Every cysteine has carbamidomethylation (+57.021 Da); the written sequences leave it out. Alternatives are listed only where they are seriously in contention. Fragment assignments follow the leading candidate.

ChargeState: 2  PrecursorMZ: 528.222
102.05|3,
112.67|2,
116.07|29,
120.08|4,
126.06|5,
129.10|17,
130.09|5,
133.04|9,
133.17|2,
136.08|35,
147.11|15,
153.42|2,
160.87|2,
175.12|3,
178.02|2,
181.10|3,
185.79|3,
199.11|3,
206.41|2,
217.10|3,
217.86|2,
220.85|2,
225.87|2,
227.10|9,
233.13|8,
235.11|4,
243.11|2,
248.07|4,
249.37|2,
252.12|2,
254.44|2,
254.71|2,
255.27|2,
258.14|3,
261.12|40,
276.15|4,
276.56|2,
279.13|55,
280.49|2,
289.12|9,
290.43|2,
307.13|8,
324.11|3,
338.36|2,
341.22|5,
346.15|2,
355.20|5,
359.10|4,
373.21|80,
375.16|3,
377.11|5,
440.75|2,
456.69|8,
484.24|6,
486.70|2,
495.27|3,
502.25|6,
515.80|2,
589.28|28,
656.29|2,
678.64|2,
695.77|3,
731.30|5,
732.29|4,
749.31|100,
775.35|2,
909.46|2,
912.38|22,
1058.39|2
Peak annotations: y(1) = 147.11, y(2) = 276.15, y(3) = 373.21, y(4) = 502.25, y(5) = 589.28, y(6) = 749.31, y(6)(2+) = 375.16, y(7) = 912.38, y(7)(2+) = 456.69, b(2) = 307.13, y(1)-18 = 129.10, y(1)-17 = 130.09, y(3)-18 = 355.20, y(4)-18 = 484.24, y(4)-17(2+) = 243.11, y(6)-18 = 731.30, y(6)-17 = 732.29, b(2)-18 = 289.12, a(1) = 116.07, a(2) = 279.13, int EP-28 = 199.11, int EP = 227.10, int CS = 248.07, int CSE-18 = 359.10, int CSE = 377.11, immonium E = 102.05, immonium C(cam) = 133.04, immonium Y = 136.08
Ranking:
1. [+42.0106]-TYCSEPEK (0.99)
Modifications: acetylation on the N-terminus; Chemical formula: C44H66N10O18S; Explained intensity: 77%; Protein: Ceruloplasmin (CP, P00450); Protein positions: 238-245; Observed mass: 1054.429 Da; Residues whose order the peaks leave open: none

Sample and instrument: Organism of origin: Homo sapiens. Proteins were subjected to digestion with trypsin. Tandem mass spectra were obtained by HCD.